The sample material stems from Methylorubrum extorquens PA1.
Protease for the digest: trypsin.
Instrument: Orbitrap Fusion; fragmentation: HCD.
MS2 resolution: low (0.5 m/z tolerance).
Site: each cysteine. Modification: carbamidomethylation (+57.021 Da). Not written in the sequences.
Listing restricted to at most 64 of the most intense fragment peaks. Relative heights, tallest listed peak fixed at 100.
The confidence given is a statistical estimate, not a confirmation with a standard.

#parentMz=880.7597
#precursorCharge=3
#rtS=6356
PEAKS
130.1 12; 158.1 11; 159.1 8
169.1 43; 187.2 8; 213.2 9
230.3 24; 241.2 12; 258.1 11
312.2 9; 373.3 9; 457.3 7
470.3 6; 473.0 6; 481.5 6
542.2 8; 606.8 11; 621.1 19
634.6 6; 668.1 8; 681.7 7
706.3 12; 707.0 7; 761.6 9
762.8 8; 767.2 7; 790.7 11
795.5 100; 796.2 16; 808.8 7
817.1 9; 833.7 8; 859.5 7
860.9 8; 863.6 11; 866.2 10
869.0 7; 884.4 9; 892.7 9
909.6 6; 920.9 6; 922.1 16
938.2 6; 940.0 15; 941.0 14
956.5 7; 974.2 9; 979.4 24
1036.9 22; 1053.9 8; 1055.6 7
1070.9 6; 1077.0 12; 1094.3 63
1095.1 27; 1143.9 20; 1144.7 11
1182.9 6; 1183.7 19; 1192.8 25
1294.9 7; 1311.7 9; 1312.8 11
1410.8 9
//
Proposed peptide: WAPVDDDGNFLVEEYEKLFTPR
Probability: 99%
PTMs: none
Formula: C122H174N28O38
Monoisotopic mass: 2639.2544 Da
Precursor error: +1.1 ppm
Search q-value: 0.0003
Measured neutral mass: 2639.257 Da
Ions assigned: y3+ at 373.3; y3++ at 187.2; y6+ at 761.6; y10+ at 1311.7; y11+ at 1410.8; y11++ at 706.3; y16++ at 979.4; y17++ at 1036.9; y18++ at 1094.3; y19++ at 1143.9; y20+++ at 795.5; b2+ at 258.1; y1-NH3+ at 158.1; b11-H2O++ at 606.8; a2+ at 230.3